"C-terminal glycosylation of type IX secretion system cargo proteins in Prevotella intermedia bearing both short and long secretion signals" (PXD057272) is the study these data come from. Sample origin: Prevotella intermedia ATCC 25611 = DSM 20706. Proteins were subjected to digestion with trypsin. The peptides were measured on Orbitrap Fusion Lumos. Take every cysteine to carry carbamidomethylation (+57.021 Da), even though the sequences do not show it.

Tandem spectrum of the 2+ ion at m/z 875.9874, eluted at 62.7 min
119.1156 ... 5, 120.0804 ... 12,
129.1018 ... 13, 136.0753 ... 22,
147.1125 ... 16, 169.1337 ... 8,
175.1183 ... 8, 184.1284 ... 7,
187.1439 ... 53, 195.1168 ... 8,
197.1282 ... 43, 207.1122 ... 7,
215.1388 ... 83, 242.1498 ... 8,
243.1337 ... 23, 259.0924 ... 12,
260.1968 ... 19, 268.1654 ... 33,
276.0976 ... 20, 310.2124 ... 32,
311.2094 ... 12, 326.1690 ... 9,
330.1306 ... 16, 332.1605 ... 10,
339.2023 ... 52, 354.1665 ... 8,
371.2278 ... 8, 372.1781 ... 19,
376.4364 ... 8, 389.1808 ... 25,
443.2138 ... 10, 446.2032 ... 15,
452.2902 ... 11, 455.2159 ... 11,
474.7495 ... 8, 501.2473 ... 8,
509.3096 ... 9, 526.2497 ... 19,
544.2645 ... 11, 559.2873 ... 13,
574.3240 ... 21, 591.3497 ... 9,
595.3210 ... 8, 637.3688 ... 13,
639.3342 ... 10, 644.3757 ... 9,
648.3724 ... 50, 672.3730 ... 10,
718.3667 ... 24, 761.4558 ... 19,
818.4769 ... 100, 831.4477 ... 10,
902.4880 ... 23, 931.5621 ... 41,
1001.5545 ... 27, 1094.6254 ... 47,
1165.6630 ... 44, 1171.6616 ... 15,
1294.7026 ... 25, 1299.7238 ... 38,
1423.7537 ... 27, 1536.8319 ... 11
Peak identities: 129.1018 y1-18; 136.0753 Imm-Y; 147.1125 y1; 187.1439 a2; 197.1282 b2-18; 215.1388 b2; 243.1337 internal-IE; 259.0924 internal-EE; 260.1968 y2; 276.0976 internal-GW(diox); 310.2124 b3-18; 330.1306 internal-EEA; 332.1605 internal-W(diox)L; 354.1665 internal-IEE-18; 372.1781 internal-IEE; 389.1808 internal-IGW(diox); 443.2138 internal-IEEA; 446.2032 internal-GIGW(diox); 574.3240 y4-17; 591.3497 y4; 639.3342 b6-18; 648.3724 y5; 761.4558 y6; 818.4769 y7; 931.5621 y8; 1094.6254 y9; 1165.6630 y10; 1294.7026 y11; 1423.7537 y12; 1536.8319 y13
Potential peptides:
* ITIEEAYLGIGW(diox)LLK (highly likely, 85%)
* something unlisted (less likely, 15%)
Mods: dioxidation on W12 | Error: +2.8 ppm | Bonds covered: 12 of 14 | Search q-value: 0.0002 | Measured neutral mass: 1749.960 Da | Order taken from the database: I1-T2, W12-L13